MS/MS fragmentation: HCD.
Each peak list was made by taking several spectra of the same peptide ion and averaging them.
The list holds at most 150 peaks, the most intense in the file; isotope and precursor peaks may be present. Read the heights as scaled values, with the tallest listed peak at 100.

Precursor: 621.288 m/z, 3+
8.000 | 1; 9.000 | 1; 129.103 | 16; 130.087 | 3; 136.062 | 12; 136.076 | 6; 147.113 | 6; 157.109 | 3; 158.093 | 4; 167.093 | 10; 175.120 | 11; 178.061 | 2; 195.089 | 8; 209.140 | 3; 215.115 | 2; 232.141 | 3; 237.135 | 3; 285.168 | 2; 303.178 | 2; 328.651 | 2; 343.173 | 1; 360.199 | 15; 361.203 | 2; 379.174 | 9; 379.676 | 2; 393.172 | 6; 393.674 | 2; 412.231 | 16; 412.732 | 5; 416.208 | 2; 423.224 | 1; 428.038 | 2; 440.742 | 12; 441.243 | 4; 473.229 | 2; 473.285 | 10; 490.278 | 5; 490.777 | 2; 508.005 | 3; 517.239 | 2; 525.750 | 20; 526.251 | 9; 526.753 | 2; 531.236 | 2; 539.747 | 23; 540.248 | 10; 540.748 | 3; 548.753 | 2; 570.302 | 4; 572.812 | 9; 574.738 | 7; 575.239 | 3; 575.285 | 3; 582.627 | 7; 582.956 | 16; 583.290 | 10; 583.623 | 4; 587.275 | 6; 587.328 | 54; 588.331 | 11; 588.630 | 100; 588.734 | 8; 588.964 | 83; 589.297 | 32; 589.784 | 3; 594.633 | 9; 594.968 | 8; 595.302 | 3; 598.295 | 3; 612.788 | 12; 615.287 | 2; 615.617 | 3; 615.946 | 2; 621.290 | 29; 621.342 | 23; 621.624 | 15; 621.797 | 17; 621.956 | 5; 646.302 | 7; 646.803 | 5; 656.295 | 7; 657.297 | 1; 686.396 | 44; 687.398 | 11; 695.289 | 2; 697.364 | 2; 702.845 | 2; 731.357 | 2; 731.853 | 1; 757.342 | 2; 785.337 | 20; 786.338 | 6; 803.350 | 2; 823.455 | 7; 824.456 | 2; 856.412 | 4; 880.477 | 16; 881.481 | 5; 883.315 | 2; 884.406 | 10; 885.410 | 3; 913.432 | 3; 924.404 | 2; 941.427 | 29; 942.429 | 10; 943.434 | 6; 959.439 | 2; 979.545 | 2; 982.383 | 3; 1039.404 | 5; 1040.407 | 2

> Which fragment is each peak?
- y(1)-H2O, 157.109
- y(1)-NH3, 158.093
- internal-GH-CO, 167.093
- y(1), 175.120
- internal-GH, 195.089
- internal-HV-CO, 209.140
- y(2)-NH3, 215.115
- y(2), 232.141
- internal-HV, 237.135
- b(2), 285.168
- y(3), 303.178
- b(6)-H3PO4^2, 328.651
- y(4)-NH3, 343.173
- y(4), 360.199
- y(4)+i, 361.203
- b(7)-H3PO4^2, 393.172
- b(7)-H3PO4^2+i, 393.674
- y(8)^2, 412.231
- y(8)^2+i, 412.732
- b(3), 416.208
- y(9)^2, 440.742
- y(9)^2+i, 441.243
- b(4), 473.229
- y(5), 473.285
- y(10)^2, 490.278
- y(10)^2+i, 490.777
- b(10)-H3PO4^2, 539.747
- b(10)-H3PO4^2+i, 540.248
- b(10)-H3PO4^2+2i, 540.748
- y(6)-NH3, 570.302
- b(5), 587.275
- y(6), 587.328
- y(6)+i, 588.331
- parent-H3PO4^3, 588.630
- b(10)^2, 588.734
- parent-H3PO4^3+i, 588.964
- parent-H3PO4^3+2i, 589.297
- parent-H2O^3, 615.287
- parent-H2O^3+i, 615.617
- parent-H2O^3+2i, 615.946
- parent^3, 621.290
- parent^3+i, 621.624
- parent^3+2i, 621.956
- b(12)-H3PO4^2, 646.302
- b(12)-H3PO4^2+i, 646.803
- b(6)-H3PO4, 656.295
- b(6)-H3PO4+i, 657.297
- y(7), 686.396
- y(7)+i, 687.398
- b(12)^2, 695.289
- b(13)-H3PO4^2, 702.845
- b(14)-H3PO4^2, 731.357
- b(14)-H3PO4^2+i, 731.853
- b(7)-H3PO4, 785.337
- b(7)-H3PO4+i, 786.338
- y(8), 823.455
- y(8)+i, 824.456
- y(9), 880.477
- y(9)+i, 881.481
- b(7), 883.315
- b(8)-H3PO4, 884.406
- b(8)-H3PO4+i, 885.410
- b(9)-H3PO4, 941.427
- b(9)-H3PO4+i, 942.429
- b(9)-H3PO4+2i, 943.434
- y(10), 979.545
- b(8), 982.383
- b(9), 1039.404
- b(9)+i, 1040.407

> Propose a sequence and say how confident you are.
RQMGNS[Phospho]EVGHVNLGAGR (0.99)

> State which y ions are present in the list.
y1, y2, y3, y4, y5, y6, y7, y8, y9 and y10.